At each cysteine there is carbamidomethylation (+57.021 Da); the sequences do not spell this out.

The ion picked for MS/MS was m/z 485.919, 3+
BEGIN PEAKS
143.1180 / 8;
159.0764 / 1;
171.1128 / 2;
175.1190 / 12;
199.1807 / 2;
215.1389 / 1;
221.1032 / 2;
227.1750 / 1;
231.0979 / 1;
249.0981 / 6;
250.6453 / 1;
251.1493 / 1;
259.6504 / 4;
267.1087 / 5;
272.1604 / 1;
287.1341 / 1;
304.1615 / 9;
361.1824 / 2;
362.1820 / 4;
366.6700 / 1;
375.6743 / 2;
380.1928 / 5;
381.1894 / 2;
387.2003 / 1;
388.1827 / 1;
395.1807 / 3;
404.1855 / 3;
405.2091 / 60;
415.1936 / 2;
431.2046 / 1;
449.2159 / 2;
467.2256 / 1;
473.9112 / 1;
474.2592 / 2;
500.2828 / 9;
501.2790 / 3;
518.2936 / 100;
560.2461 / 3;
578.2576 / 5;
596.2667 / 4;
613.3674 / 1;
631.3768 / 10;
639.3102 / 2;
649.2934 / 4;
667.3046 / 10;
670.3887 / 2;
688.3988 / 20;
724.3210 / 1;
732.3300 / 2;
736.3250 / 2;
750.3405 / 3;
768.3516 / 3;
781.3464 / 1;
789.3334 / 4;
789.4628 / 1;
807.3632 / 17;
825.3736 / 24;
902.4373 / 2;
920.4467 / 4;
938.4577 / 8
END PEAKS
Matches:
* EHLSQ[Deamidated]ATGILTER: 99%
Modified residues: deamidation on Q5
Molecular formula: C61H102N18O23
Cleavages seen: 11 of 12
Protein's organism: Homo sapiens
Precursor neutral mass: 1454.735 Da
Order not fixed by the main ion series: E1-H2
Assigned peaks: y4 = 518.2936, y3 = 405.2091, b8 = 825.3736, y6 = 688.3988, b8-H2O = 807.3632, y1 = 175.1190, b6 = 667.3046, y5 = 631.3768, y2 = 304.1615, y4-H2O = 500.2828, b9 = 938.4577, int(GI-CO) = 143.1180, b2-H2O = 249.0981, b3 = 380.1928, b5-H2O = 578.2576, b2 = 267.1087, b3-H2O = 362.1820, b6-H2O = 649.2934, b5 = 596.2667, y4^2+ = 259.6504, b9-H2O = 920.4467, b7 = 768.3516, b8-H2O^2+ = 404.1855, b7-H2O = 750.3405, b7-H2O^2+ = 375.6743, int(GI) = 171.1128, y6-H2O = 670.3887, b4-H2O = 449.2159, int(IL-CO) = 199.1807, a6 = 639.3102, int(HL) = 251.1493, y4-H2O^2+ = 250.6453, b4 = 467.2256, y3-NH3 = 388.1827, y2-NH3 = 287.1341, int(TGI) = 272.1604, y3-H2O = 387.2003, int(LT) = 215.1389, int(IL) = 227.1750, int(TG) = 159.0764, y5-H2O = 613.3674, int(TE) = 231.0979

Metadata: The biological material was derived from Homo sapiens. Proteolytic enzyme: trypsin. Fragmentation by HCD.